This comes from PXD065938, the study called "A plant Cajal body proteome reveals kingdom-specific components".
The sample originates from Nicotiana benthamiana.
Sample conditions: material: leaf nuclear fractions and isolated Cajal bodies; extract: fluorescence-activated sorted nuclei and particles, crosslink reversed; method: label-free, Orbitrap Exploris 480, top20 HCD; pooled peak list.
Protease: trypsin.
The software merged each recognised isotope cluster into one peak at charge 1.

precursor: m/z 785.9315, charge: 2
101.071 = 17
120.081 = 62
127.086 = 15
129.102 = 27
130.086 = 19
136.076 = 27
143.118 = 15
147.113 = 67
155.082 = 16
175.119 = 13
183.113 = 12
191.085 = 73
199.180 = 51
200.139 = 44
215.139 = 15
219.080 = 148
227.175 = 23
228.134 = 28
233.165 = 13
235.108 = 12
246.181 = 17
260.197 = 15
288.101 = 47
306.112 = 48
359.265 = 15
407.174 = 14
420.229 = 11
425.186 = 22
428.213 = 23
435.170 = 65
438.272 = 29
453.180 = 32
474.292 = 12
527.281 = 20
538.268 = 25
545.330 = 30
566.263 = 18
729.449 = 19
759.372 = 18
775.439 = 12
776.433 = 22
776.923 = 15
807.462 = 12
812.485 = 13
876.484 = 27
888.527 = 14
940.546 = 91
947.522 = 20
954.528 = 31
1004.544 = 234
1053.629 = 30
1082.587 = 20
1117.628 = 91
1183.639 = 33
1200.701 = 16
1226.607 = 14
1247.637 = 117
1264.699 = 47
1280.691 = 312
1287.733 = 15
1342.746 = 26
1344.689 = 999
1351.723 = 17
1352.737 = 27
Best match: LLPPM[Oxidation]DLIELC[Carbamidomethyl]LK
Confidence in the match: very strong
Molecular formula: C71H123N15O20S2
Theoretical neutral mass: 1569.8510 Da
Error: -1.6 ppm
Share of listed intensity explained: 50%
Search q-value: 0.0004
Observed mass: 1569.848 Da
Peaks accounted for: y1-H2O 129.102, y1-NH3 130.086, y1 147.113, a2 199.180, b2 227.175, y2 260.197, y3 420.229, y6 775.439, parent-H2O(2+) 776.923, y7 888.527, y10-CH4SO 1183.639, y10 1247.637, y11-CH4SO 1280.691, y11 1344.689